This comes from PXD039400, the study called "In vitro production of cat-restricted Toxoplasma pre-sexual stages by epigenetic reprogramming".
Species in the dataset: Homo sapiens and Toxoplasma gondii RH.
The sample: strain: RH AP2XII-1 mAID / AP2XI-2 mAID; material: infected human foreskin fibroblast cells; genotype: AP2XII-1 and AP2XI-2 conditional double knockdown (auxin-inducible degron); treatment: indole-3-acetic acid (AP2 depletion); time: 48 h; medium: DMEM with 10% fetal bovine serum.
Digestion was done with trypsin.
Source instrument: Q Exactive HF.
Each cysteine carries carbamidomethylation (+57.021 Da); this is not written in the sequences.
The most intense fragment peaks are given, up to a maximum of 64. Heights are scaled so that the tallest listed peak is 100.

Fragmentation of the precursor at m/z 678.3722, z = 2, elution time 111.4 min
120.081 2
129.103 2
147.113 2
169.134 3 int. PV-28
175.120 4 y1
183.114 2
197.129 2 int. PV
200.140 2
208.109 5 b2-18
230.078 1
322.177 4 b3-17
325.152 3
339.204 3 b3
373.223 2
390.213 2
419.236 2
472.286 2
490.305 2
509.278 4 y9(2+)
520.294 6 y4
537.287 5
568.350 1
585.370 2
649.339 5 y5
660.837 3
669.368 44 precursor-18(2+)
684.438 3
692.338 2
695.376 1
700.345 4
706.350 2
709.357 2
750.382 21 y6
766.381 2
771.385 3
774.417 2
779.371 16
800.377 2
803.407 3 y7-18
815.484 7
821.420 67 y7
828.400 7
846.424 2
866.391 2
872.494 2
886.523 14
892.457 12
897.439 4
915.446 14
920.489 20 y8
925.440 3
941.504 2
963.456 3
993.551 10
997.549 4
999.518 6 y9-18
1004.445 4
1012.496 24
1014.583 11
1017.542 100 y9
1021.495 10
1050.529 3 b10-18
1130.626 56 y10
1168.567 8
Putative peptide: QPLPVATETMLR [0.99]
Mods: none; Elemental formula: C59H102N16O18S; Precursor mass error: +1.5 ppm; Explained intensity: 62%; Protein: Duplicated carbonic anhydrase (BN1205_053880, B9Q161); Protein positions: 406-417; Neutral mass: 1354.730 Da; Residues whose order the peaks leave open: Q1-P2, T9-L11